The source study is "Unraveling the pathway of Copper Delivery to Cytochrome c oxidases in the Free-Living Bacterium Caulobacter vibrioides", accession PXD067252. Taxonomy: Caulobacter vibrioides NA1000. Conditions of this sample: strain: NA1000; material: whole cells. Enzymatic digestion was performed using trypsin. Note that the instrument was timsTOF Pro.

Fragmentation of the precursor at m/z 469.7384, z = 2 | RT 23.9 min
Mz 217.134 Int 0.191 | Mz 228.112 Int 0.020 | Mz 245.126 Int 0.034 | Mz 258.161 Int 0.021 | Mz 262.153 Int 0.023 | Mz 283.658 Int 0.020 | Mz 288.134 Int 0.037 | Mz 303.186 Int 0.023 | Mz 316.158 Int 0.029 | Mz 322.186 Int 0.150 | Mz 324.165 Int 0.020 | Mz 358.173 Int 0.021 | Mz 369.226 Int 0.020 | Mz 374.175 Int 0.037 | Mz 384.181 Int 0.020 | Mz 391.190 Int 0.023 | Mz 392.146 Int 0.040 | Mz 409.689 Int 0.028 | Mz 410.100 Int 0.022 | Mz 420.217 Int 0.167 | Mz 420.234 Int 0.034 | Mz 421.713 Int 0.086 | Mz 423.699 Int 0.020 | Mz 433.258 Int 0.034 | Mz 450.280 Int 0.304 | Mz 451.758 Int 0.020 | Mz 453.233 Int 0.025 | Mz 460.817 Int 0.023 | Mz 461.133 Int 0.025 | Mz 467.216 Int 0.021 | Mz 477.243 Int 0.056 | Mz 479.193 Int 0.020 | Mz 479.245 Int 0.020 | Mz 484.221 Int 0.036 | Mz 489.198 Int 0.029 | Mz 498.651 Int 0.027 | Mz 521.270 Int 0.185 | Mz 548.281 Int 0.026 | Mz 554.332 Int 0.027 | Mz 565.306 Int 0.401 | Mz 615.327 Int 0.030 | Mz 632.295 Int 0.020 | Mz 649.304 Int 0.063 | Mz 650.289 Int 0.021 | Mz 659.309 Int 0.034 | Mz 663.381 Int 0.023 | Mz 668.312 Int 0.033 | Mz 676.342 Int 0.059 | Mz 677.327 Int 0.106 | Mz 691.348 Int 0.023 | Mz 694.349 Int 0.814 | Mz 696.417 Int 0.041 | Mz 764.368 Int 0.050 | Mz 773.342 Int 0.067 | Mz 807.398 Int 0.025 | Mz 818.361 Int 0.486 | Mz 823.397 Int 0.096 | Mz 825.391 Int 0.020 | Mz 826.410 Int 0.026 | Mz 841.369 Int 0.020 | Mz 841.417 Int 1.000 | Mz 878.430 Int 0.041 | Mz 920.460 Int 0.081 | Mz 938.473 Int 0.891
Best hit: PFEDKFR [0.99]
Mods: none | Theoretical neutral mass: 937.4658 Da | Mass error: -3.7 ppm | Share of listed intensity explained: 63% | Bond coverage: 5 of 6 | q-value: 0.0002 | Peptide ends: one end was not made by the enzyme
Ions assigned: y_2 (322.186), y_3 (450.280), y_4 (565.306), y_5 (694.349), y_6 (841.417), b_2 (245.126), b_4 (489.198), y_3-NH3 (433.258), y_4-NH3 (548.281), y_5-H2O (676.342), y_5-NH3 (677.327), a_2 (217.134), precursor (938.473), internal FED (392.146)